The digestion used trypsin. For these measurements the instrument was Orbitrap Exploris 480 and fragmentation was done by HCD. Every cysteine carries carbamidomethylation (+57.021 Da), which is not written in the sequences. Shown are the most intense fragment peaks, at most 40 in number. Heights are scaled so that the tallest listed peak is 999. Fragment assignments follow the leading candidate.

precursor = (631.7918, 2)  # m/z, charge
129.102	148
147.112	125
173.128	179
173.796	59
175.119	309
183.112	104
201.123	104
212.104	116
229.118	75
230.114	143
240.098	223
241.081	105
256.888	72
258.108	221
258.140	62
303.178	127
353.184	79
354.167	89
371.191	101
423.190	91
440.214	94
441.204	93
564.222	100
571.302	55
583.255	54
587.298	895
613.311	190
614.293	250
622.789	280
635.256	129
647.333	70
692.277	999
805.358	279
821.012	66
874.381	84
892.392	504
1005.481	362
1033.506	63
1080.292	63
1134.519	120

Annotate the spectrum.
y1+ +R (175.119) | y4+ +NCD (564.222) | y5+ +A (635.256) | y6+ +G (692.277) | y7+ +I (805.358) | y8+ +S (892.392) | y9+ +L (1005.481) | y10+ +E (1134.519) | b2+ +QE (258.108) | b3+ +L (371.191) | b5+ +SI (571.302) | y8-H2O+ (874.381) | b2-H2O+ (240.098) | b2-NH3+ (241.081) | b3-H2O+ (353.184) | b3-NH3+ (354.167) | b4-H2O+ (440.214) | a2+ (230.114) | prec-H2O++ (622.789) | int. LS-CO (173.128) | int. LS-H2O (183.112) | int. LS (201.123)

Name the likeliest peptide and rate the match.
{"QELSIGANCDR": "99%"}

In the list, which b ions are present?
b2, b3 and b5.